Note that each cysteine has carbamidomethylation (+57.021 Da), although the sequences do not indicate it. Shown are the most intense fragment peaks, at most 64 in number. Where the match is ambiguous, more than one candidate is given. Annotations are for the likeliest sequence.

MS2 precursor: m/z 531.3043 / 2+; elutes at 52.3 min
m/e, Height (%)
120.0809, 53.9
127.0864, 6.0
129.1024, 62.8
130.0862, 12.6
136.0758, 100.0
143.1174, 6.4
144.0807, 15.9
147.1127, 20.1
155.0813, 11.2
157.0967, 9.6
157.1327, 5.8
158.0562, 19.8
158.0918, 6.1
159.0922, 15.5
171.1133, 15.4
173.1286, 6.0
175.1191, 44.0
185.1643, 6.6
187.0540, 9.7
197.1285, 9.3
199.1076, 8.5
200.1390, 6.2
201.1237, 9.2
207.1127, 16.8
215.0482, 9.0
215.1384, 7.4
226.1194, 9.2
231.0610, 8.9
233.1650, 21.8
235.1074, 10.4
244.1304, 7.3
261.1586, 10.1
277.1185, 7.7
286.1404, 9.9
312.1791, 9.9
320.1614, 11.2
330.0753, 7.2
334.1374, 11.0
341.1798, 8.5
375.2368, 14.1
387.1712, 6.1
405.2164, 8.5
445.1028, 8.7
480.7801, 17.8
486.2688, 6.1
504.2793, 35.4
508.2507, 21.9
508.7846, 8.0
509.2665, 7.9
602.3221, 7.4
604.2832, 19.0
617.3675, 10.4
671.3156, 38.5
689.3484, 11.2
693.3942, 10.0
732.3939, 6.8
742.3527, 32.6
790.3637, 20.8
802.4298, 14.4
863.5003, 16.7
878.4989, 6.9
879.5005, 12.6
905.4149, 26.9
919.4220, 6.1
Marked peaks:
147.1127  y1
693.3942  y6
863.5003  y8
480.7801  y9++
199.1076  b2
129.1024  y1-H2O
130.0862  y1-NH3
171.1133  a2
136.0758  immonium Y
Proposed sequence: TPGLAQYAIK
Certainty: probable, 90%
Next best: -
Modified residues: none
Elemental formula: C49H80N12O14
Monoisotopic mass: 1060.5917 Da
Share of listed intensity explained: 26%
Bond coverage: 4 of 9
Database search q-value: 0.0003
Residues the ladder does not order: G3-L4, A5-I9

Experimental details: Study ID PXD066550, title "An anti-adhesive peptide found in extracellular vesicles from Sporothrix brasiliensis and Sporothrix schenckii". Taxonomy: Sporothrix sp. Cleaved with trypsin. Instrument used: Orbitrap Exploris 480. Fragmentation used: HCD.